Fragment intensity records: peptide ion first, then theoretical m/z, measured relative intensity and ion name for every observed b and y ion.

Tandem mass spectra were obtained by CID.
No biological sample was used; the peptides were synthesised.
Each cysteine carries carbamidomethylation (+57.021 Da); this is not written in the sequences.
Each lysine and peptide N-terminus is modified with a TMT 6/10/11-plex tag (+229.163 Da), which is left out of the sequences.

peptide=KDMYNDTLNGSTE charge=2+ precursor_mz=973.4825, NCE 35
Mz: 507.205, intensity: 40, annotation: y5; Mz: 587.428, intensity: 90, annotation: b1; Mz: 613.318, intensity: 999, annotation: b6²⁺; Mz: 620.289, intensity: 20, annotation: y6; Mz: 663.842, intensity: 290, annotation: b7²⁺; Mz: 702.455, intensity: 500, annotation: b2; Mz: 720.384, intensity: 400, annotation: b8²⁺; Mz: 721.336, intensity: 140, annotation: y7; Mz: 777.405, intensity: 919, annotation: b9²⁺; Mz: 805.916, intensity: 529, annotation: b10²⁺;
Mz: 833.496, intensity: 110, annotation: b3; Mz: 836.363, intensity: 60, annotation: y8; Mz: 849.432, intensity: 669, annotation: b11²⁺; Mz: 899.956, intensity: 340, annotation: b12²⁺; Mz: 950.406, intensity: 50, annotation: y9; Mz: 996.559, intensity: 100, annotation: b4; Mz: 1110.602, intensity: 90, annotation: b5; Mz: 1113.469, intensity: 10, annotation: y10; Mz: 1225.629, intensity: 390, annotation: b6; Mz: 1244.510, intensity: 70, annotation: y11;
Mz: 1326.676, intensity: 80, annotation: b7; Mz: 1439.760, intensity: 140, annotation: b8; Mz: 1553.803, intensity: 30, annotation: b9; Mz: 1610.825, intensity: 20, annotation: b10

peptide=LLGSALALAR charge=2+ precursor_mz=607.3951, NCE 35
Mz: 175.119, intensity: 60, annotation: y1; Mz: 246.156, intensity: 20, annotation: y2; Mz: 343.254, intensity: 649, annotation: b1; Mz: 359.240, intensity: 40, annotation: y3; Mz: 430.277, intensity: 50, annotation: y4; Mz: 456.338, intensity: 420, annotation: b2; Mz: 513.360, intensity: 100, annotation: b3; Mz: 543.361, intensity: 50, annotation: y5; Mz: 600.392, intensity: 60, annotation: b4; Mz: 614.398, intensity: 70, annotation: y6;
Mz: 671.429, intensity: 340, annotation: b5; Mz: 701.430, intensity: 110, annotation: y7; Mz: 758.452, intensity: 759, annotation: y8; Mz: 784.513, intensity: 310, annotation: b6; Mz: 855.550, intensity: 599, annotation: b7; Mz: 871.536, intensity: 999, annotation: y9; Mz: 968.634, intensity: 310, annotation: b8; Mz: 1039.671, intensity: 250, annotation: b9

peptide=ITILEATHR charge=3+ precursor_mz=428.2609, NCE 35
Mz: 156.593, intensity: 20, annotation: y2²⁺; Mz: 175.119, intensity: 70, annotation: y1; Mz: 207.116, intensity: 40, annotation: y3²⁺; Mz: 242.635, intensity: 180, annotation: y4²⁺; Mz: 307.156, intensity: 80, annotation: y5²⁺; Mz: 312.178, intensity: 130, annotation: y2; Mz: 343.254, intensity: 10, annotation: b1; Mz: 363.698, intensity: 250, annotation: y6²⁺; Mz: 413.226, intensity: 350, annotation: y3; Mz: 444.302, intensity: 140, annotation: b2;
Mz: 484.263, intensity: 569, annotation: y4; Mz: 554.832, intensity: 60, annotation: b8²⁺; Mz: 557.386, intensity: 999, annotation: b3; Mz: 613.305, intensity: 519, annotation: y5; Mz: 670.470, intensity: 380, annotation: b4; Mz: 726.389, intensity: 60, annotation: y6; Mz: 799.513, intensity: 140, annotation: b5; Mz: 870.550, intensity: 30, annotation: b6; Mz: 971.597, intensity: 10, annotation: b7

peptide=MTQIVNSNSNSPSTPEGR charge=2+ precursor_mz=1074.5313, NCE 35
Mz: 361.183, intensity: 200, annotation: y3; Mz: 458.236, intensity: 380, annotation: y4; Mz: 462.258, intensity: 220, annotation: b2; Mz: 559.283, intensity: 110, annotation: y5; Mz: 573.263, intensity: 30, annotation: y11²⁺; Mz: 590.317, intensity: 879, annotation: b3; Mz: 646.315, intensity: 70, annotation: y6; Mz: 703.401, intensity: 969, annotation: b4; Mz: 743.368, intensity: 789, annotation: y7; Mz: 802.469, intensity: 809, annotation: b5;
Mz: 830.400, intensity: 370, annotation: y8; Mz: 916.512, intensity: 480, annotation: b6; Mz: 944.443, intensity: 180, annotation: y9; Mz: 1003.544, intensity: 210, annotation: b7; Mz: 1031.475, intensity: 270, annotation: y10; Mz: 1117.587, intensity: 220, annotation: b8; Mz: 1145.518, intensity: 230, annotation: y11; Mz: 1204.619, intensity: 140, annotation: b9; Mz: 1232.550, intensity: 470, annotation: y12; Mz: 1318.662, intensity: 310, annotation: b10;
Mz: 1346.593, intensity: 999, annotation: y13; Mz: 1405.694, intensity: 480, annotation: b11; Mz: 1445.661, intensity: 869, annotation: y14; Mz: 1502.747, intensity: 10, annotation: b12; Mz: 1558.746, intensity: 310, annotation: y15; Mz: 1589.779, intensity: 90, annotation: b13; Mz: 1686.804, intensity: 130, annotation: y16; Mz: 1690.827, intensity: 250, annotation: b14; Mz: 1787.852, intensity: 290, annotation: y17; Mz: 1916.922, intensity: 120, annotation: b16;
Mz: 1973.944, intensity: 80, annotation: b17

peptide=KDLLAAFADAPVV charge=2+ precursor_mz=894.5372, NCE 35
Mz: 314.207, intensity: 30, annotation: y3; Mz: 385.245, intensity: 10, annotation: y4; Mz: 500.271, intensity: 20, annotation: y5; Mz: 535.852, intensity: 20, annotation: b6²⁺; Mz: 587.428, intensity: 40, annotation: b1; Mz: 609.387, intensity: 70, annotation: b7²⁺; Mz: 644.905, intensity: 60, annotation: b8²⁺; Mz: 702.455, intensity: 999, annotation: b2; Mz: 737.937, intensity: 639, annotation: b10²⁺; Mz: 786.464, intensity: 120, annotation: b11²⁺;
Mz: 815.539, intensity: 20, annotation: b3; Mz: 835.998, intensity: 380, annotation: b12²⁺; Mz: 928.623, intensity: 20, annotation: b4; Mz: 999.660, intensity: 20, annotation: b5; Mz: 1070.697, intensity: 30, annotation: b6; Mz: 1086.619, intensity: 30, annotation: y11; Mz: 1217.766, intensity: 20, annotation: b7; Mz: 1288.803, intensity: 20, annotation: b8; Mz: 1403.830, intensity: 40, annotation: b9; Mz: 1474.867, intensity: 90, annotation: b10

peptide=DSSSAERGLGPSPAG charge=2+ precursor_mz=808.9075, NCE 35
Mz: 244.129, intensity: 200, annotation: y3; Mz: 331.161, intensity: 40, annotation: y4; Mz: 345.197, intensity: 599, annotation: b1; Mz: 428.214, intensity: 90, annotation: y5; Mz: 432.229, intensity: 170, annotation: b2; Mz: 481.741, intensity: 140, annotation: b7²⁺; Mz: 485.235, intensity: 170, annotation: y6; Mz: 510.251, intensity: 100, annotation: b8²⁺; Mz: 519.261, intensity: 170, annotation: b3; Mz: 566.793, intensity: 160, annotation: b9²⁺;
Mz: 593.297, intensity: 20, annotation: y13²⁺; Mz: 595.304, intensity: 190, annotation: b10²⁺; Mz: 598.320, intensity: 50, annotation: y7; Mz: 606.293, intensity: 260, annotation: b4; Mz: 636.813, intensity: 30, annotation: y14²⁺; Mz: 643.831, intensity: 160, annotation: b11²⁺; Mz: 655.341, intensity: 180, annotation: y8; Mz: 677.330, intensity: 340, annotation: b5; Mz: 687.347, intensity: 949, annotation: b12²⁺; Mz: 735.873, intensity: 240, annotation: b13²⁺;
Mz: 771.391, intensity: 509, annotation: b14²⁺; Mz: 811.442, intensity: 420, annotation: y9; Mz: 940.485, intensity: 160, annotation: y10; Mz: 962.474, intensity: 290, annotation: b7; Mz: 1011.522, intensity: 240, annotation: y11; Mz: 1019.496, intensity: 70, annotation: b8; Mz: 1098.554, intensity: 310, annotation: y12; Mz: 1132.580, intensity: 290, annotation: b9; Mz: 1185.586, intensity: 310, annotation: y13; Mz: 1189.601, intensity: 170, annotation: b10;
Mz: 1272.618, intensity: 999, annotation: y14; Mz: 1286.654, intensity: 10, annotation: b11; Mz: 1373.686, intensity: 170, annotation: b12

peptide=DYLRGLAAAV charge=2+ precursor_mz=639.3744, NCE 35
Mz: 345.197, intensity: 240, annotation: b1; Mz: 417.737, intensity: 50, annotation: b5²⁺; Mz: 444.282, intensity: 60, annotation: y5; Mz: 474.279, intensity: 150, annotation: b6²⁺; Mz: 501.303, intensity: 320, annotation: y6; Mz: 508.260, intensity: 90, annotation: b2; Mz: 509.798, intensity: 410, annotation: b7²⁺; Mz: 545.316, intensity: 769, annotation: b8²⁺; Mz: 580.835, intensity: 999, annotation: b9²⁺; Mz: 621.345, intensity: 80, annotation: b3;
Mz: 657.404, intensity: 60, annotation: y7; Mz: 770.488, intensity: 100, annotation: y8; Mz: 777.446, intensity: 70, annotation: b4; Mz: 834.467, intensity: 40, annotation: b5; Mz: 933.552, intensity: 420, annotation: y9; Mz: 947.551, intensity: 30, annotation: b6; Mz: 1018.588, intensity: 30, annotation: b7; Mz: 1089.625, intensity: 80, annotation: b8; Mz: 1160.662, intensity: 10, annotation: b9

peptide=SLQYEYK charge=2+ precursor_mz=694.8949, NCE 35
Mz: 317.202, intensity: 350, annotation: b1; Mz: 376.276, intensity: 889, annotation: y1; Mz: 416.226, intensity: 20, annotation: y4²⁺; Mz: 430.286, intensity: 430, annotation: b2; Mz: 480.255, intensity: 30, annotation: y5²⁺; Mz: 536.797, intensity: 40, annotation: y6²⁺; Mz: 539.339, intensity: 999, annotation: y2; Mz: 558.345, intensity: 849, annotation: b3; Mz: 668.382, intensity: 619, annotation: y3; Mz: 721.408, intensity: 340, annotation: b4;
Mz: 831.445, intensity: 939, annotation: y4; Mz: 850.451, intensity: 869, annotation: b5; Mz: 959.504, intensity: 509, annotation: y5; Mz: 1013.514, intensity: 579, annotation: b6; Mz: 1072.588, intensity: 400, annotation: y6

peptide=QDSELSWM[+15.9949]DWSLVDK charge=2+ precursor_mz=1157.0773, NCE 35
Mz: 358.229, intensity: 40, annotation: b1; Mz: 376.276, intensity: 460, annotation: y1; Mz: 473.256, intensity: 400, annotation: b2; Mz: 491.303, intensity: 190, annotation: y2; Mz: 560.288, intensity: 60, annotation: b3; Mz: 590.371, intensity: 130, annotation: y3; Mz: 689.330, intensity: 330, annotation: b4; Mz: 703.455, intensity: 100, annotation: y4; Mz: 790.487, intensity: 200, annotation: y5; Mz: 802.414, intensity: 320, annotation: b5;
Mz: 889.446, intensity: 240, annotation: b6; Mz: 976.567, intensity: 999, annotation: y6; Mz: 978.467, intensity: 40, annotation: y14²⁺; Mz: 1075.526, intensity: 150, annotation: b7; Mz: 1091.593, intensity: 180, annotation: y7; Mz: 1222.561, intensity: 60, annotation: b8; Mz: 1238.629, intensity: 70, annotation: y8; Mz: 1337.588, intensity: 500, annotation: b9; Mz: 1424.708, intensity: 80, annotation: y9; Mz: 1511.740, intensity: 140, annotation: y10;
Mz: 1523.667, intensity: 60, annotation: b10; Mz: 1610.699, intensity: 40, annotation: b11; Mz: 1624.824, intensity: 70, annotation: y11; Mz: 1723.783, intensity: 40, annotation: b12; Mz: 1753.867, intensity: 10, annotation: y12; Mz: 1822.852, intensity: 90, annotation: b13; Mz: 1840.899, intensity: 120, annotation: y13; Mz: 1937.879, intensity: 210, annotation: b14; Mz: 1955.926, intensity: 40, annotation: y14

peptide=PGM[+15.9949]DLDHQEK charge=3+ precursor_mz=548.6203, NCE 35
Mz: 376.276, intensity: 461, annotation: y1; Mz: 385.722, intensity: 999, annotation: y4²⁺; Mz: 443.235, intensity: 77, annotation: y5²⁺; Mz: 499.777, intensity: 922, annotation: y6²⁺; Mz: 505.318, intensity: 922, annotation: y2; Mz: 506.242, intensity: 768, annotation: b7²⁺; Mz: 531.280, intensity: 154, annotation: b3; Mz: 570.271, intensity: 461, annotation: b8²⁺; Mz: 633.377, intensity: 768, annotation: y3; Mz: 634.793, intensity: 384, annotation: b9²⁺;
Mz: 646.307, intensity: 538, annotation: b4; Mz: 759.391, intensity: 77, annotation: b5; Mz: 874.418, intensity: 538, annotation: b6; Mz: 1011.477, intensity: 77, annotation: b7

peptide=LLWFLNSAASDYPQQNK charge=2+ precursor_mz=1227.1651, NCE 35
Mz: 343.254, intensity: 20, annotation: b1; Mz: 376.276, intensity: 40, annotation: y1; Mz: 456.338, intensity: 190, annotation: b2; Mz: 490.319, intensity: 90, annotation: y2; Mz: 618.377, intensity: 80, annotation: y3; Mz: 642.418, intensity: 300, annotation: b3; Mz: 746.436, intensity: 40, annotation: y4; Mz: 789.486, intensity: 330, annotation: b4; Mz: 843.489, intensity: 799, annotation: y5; Mz: 902.570, intensity: 320, annotation: b5;
Mz: 999.500, intensity: 10, annotation: y15²⁺; Mz: 1006.552, intensity: 999, annotation: y6; Mz: 1016.613, intensity: 270, annotation: b6; Mz: 1056.042, intensity: 20, annotation: y16²⁺; Mz: 1103.645, intensity: 210, annotation: b7; Mz: 1121.579, intensity: 180, annotation: y7; Mz: 1174.682, intensity: 240, annotation: b8; Mz: 1208.611, intensity: 290, annotation: y8; Mz: 1245.719, intensity: 240, annotation: b9; Mz: 1279.648, intensity: 330, annotation: y9;
Mz: 1332.751, intensity: 140, annotation: b10; Mz: 1350.685, intensity: 190, annotation: y10; Mz: 1437.717, intensity: 240, annotation: y11; Mz: 1447.778, intensity: 789, annotation: b11; Mz: 1551.760, intensity: 310, annotation: y12; Mz: 1610.842, intensity: 440, annotation: b12; Mz: 1664.844, intensity: 220, annotation: y13; Mz: 1707.894, intensity: 10, annotation: b13; Mz: 1811.913, intensity: 180, annotation: y14; Mz: 1835.953, intensity: 30, annotation: b14;
Mz: 1964.011, intensity: 30, annotation: b15; Mz: 1997.992, intensity: 90, annotation: y15

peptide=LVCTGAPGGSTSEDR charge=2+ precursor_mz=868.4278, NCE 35
Mz: 290.146, intensity: 90, annotation: y2; Mz: 343.254, intensity: 280, annotation: b1; Mz: 442.323, intensity: 260, annotation: b2; Mz: 488.720, intensity: 10, annotation: y10²⁺; Mz: 506.221, intensity: 40, annotation: y4; Mz: 602.353, intensity: 180, annotation: b3; Mz: 607.268, intensity: 30, annotation: y5; Mz: 694.300, intensity: 30, annotation: y6; Mz: 703.401, intensity: 140, annotation: b4; Mz: 751.322, intensity: 60, annotation: y7;
Mz: 760.422, intensity: 340, annotation: b5; Mz: 808.343, intensity: 50, annotation: y8; Mz: 831.460, intensity: 999, annotation: b6; Mz: 905.396, intensity: 819, annotation: y9; Mz: 976.433, intensity: 100, annotation: y10; Mz: 985.534, intensity: 50, annotation: b8; Mz: 1033.454, intensity: 320, annotation: y11; Mz: 1042.555, intensity: 60, annotation: b9; Mz: 1129.587, intensity: 60, annotation: b10; Mz: 1134.502, intensity: 230, annotation: y12;
Mz: 1230.635, intensity: 40, annotation: b11; Mz: 1294.533, intensity: 450, annotation: y13; Mz: 1317.667, intensity: 20, annotation: b12; Mz: 1393.601, intensity: 410, annotation: y14; Mz: 1446.710, intensity: 160, annotation: b13; Mz: 1561.737, intensity: 320, annotation: b14

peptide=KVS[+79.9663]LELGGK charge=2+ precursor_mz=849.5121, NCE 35
Mz: 376.276, intensity: 390, annotation: y1; Mz: 433.297, intensity: 340, annotation: y2; Mz: 483.793, intensity: 20, annotation: b4²⁺; Mz: 490.319, intensity: 549, annotation: y3; Mz: 587.428, intensity: 959, annotation: b1; Mz: 603.403, intensity: 999, annotation: y4; Mz: 604.856, intensity: 370, annotation: b6²⁺; Mz: 633.367, intensity: 30, annotation: b7²⁺; Mz: 686.497, intensity: 759, annotation: b2; Mz: 732.445, intensity: 490, annotation: y5;
Mz: 845.529, intensity: 10, annotation: y6; Mz: 966.579, intensity: 40, annotation: b4; Mz: 1012.528, intensity: 220, annotation: y7; Mz: 1095.622, intensity: 390, annotation: b5; Mz: 1111.596, intensity: 220, annotation: y8; Mz: 1208.706, intensity: 240, annotation: b6; Mz: 1265.727, intensity: 140, annotation: b7; Mz: 1322.749, intensity: 110, annotation: b8

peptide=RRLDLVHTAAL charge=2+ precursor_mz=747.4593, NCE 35
Mz: 274.176, intensity: 10, annotation: y3; Mz: 375.224, intensity: 10, annotation: y4; Mz: 386.271, intensity: 90, annotation: b1; Mz: 442.287, intensity: 30, annotation: b5²⁺; Mz: 476.777, intensity: 20, annotation: y9²⁺; Mz: 491.822, intensity: 50, annotation: b6²⁺; Mz: 512.283, intensity: 210, annotation: y5; Mz: 542.372, intensity: 120, annotation: b2; Mz: 560.351, intensity: 220, annotation: b7²⁺; Mz: 610.875, intensity: 110, annotation: b8²⁺;
Mz: 611.351, intensity: 120, annotation: y6; Mz: 646.393, intensity: 340, annotation: b9²⁺; Mz: 655.456, intensity: 120, annotation: b3; Mz: 681.912, intensity: 669, annotation: b10²⁺; Mz: 724.435, intensity: 719, annotation: y7; Mz: 770.483, intensity: 999, annotation: b4; Mz: 839.462, intensity: 70, annotation: y8; Mz: 883.568, intensity: 80, annotation: b5; Mz: 952.546, intensity: 40, annotation: y9; Mz: 982.636, intensity: 140, annotation: b6;
Mz: 1108.647, intensity: 90, annotation: y10; Mz: 1119.695, intensity: 10, annotation: b7